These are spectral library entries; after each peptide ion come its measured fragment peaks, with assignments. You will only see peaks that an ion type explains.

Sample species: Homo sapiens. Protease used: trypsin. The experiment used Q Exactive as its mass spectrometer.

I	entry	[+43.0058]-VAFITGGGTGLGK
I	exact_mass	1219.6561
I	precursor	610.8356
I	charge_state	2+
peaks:
[120.081,3.08%] <Imm-F>
[143.082,3.61%] <b1>
[204.134,2.24%] <y2>
[214.119,18.08%] <b2>
[317.218,1.88%] <y3>
[333.193,4.92%] <a3>
[361.188,18.70%] <b3>
[374.241,4.56%] <y4>
[589.332,8.07%] <y7>
[646.354,38.65%] <y8>
[747.399,100.00%] <y9>
[860.482,42.65%] <y10>
Reliability: good